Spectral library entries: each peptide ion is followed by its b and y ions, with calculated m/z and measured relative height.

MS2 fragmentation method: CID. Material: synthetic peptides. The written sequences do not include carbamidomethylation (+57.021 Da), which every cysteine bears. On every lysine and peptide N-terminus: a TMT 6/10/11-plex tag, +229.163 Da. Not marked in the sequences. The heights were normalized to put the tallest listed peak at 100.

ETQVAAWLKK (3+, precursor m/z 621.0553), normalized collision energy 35
(359.213 28) b1,(367.270 7) y2 2+,(376.276 38) y1,(423.812 24) y3 2+,(460.260 10) b2
(516.852 55) y4 2+,(552.371 31) y5 2+,(587.889 34) y6 2+,(588.319 62) b3,(637.423 14) y7 2+
(687.387 31) b4,(701.453 21) y8 2+,(733.534 34) y2,(743.445 48) b9 2+,(751.977 100) y9 2+
(758.425 31) b5,(829.462 45) b6,(846.618 31) y3,(1015.541 14) b7,(1032.697 14) y4
(1103.734 10) y5,(1128.625 7) b8,(1174.771 10) y6

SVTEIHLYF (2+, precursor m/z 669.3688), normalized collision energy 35
(329.150 1) y2,(442.234 1) y3,(448.756 100) b6 2+,(505.298 56) b7 2+,(579.293 3) y4
(586.829 26) b8 2+,(646.361 13) b4,(692.377 3) y5,(759.445 27) b5,(896.504 6) b6
(1009.588 2) b7

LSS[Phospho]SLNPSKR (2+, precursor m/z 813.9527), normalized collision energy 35
(343.254 12) b1,(415.756 5) y5 2+,(430.286 18) b2,(472.298 5) y6 2+,(515.814 2) y7 2+
(532.377 5) y2,(597.285 3) b3,(619.409 2) y3,(642.829 3) y9 2+,(684.317 6) b4
(716.462 100) y4,(726.897 16) b9 2+,(797.401 37) b5,(830.505 21) y5,(911.444 48) b6
(943.589 8) y6,(1030.621 46) y7,(1197.619 6) y8,(1284.651 4) y9,(1452.786 9) b9

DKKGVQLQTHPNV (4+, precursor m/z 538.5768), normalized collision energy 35
(232.129 2) y2,(329.182 26) y3,(345.197 2) b1,(405.939 2) b5 3+,(448.625 5) b6 3+
(466.241 1) y4,(486.320 4) b7 3+,(518.283 2) y9 2+,(529.006 10) b8 3+,(562.689 32) b9 3+
(603.037 24) y12 3+,(608.405 100) b5 2+,(672.434 2) b6 2+,(678.740 2) b12 3+,(728.976 4) b7 2+
(793.006 13) b8 2+,(843.529 24) b9 2+